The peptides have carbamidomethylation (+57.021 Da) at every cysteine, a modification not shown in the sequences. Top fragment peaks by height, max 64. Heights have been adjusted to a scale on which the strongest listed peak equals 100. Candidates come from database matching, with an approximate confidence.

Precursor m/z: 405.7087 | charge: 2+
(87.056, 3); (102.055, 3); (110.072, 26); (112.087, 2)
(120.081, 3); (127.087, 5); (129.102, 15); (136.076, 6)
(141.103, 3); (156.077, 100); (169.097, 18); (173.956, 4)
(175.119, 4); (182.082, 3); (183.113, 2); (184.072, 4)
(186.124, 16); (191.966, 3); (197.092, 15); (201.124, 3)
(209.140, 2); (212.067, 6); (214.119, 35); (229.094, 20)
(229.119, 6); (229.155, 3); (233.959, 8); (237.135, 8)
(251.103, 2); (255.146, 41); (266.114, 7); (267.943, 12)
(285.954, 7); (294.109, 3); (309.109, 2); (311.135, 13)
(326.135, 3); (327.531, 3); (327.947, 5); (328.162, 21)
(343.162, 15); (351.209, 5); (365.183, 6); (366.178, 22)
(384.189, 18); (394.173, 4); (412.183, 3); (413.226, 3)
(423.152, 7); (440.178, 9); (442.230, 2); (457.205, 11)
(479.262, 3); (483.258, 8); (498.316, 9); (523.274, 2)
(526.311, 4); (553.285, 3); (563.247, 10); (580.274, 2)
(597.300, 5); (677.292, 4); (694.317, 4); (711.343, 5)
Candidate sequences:
* VNNVEVH (confidence 99%)
Mass error: -0.4 ppm | Matched intensity: 66% | Precursor neutral mass: 809.403 Da | Order not fixed by the main ion series: none
Fragment matches:
* 156.077 = y1
* 255.146 = y2
* 384.189 = y3
* 483.258 = y4
* 597.300 = y5
* 711.343 = y6
* 214.119 = b2
* 328.162 = b3
* 237.135 = y2-H2O
* 366.178 = y3-H2O
* 580.274 = y5-NH3
* 694.317 = y6-NH3
* 197.092 = b2-NH3
* 311.135 = b3-NH3
* 186.124 = a2
* 201.124 = int(VE-CO)
* 229.094 = int(NN)
* 229.119 = int(VE)
* 343.162 = int(NVE)
* 442.230 = int(NVEV)
* 457.205 = int(NNVE)
* 87.056 = immonium N
* 102.055 = immonium E
* 110.072 = immonium H

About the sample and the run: The sample was obtained from Caenorhabditis elegans. The sample: strain: syp-4::ha(ie29); gfp::cosa-1(meIs8); genotype: HA-tagged SYP-4, GFP-tagged COSA-1; material: meiotic nuclei from germline; time: young adult (48 hours after L1); medium: peptone-enriched nematode growth medium with E. coli OP50; treatment: bait: anti-HA antibody (SYP-4::HA); extract: anti-HA immunoprecipitation, in-gel digestion. Protein cleavage by chymotrypsin.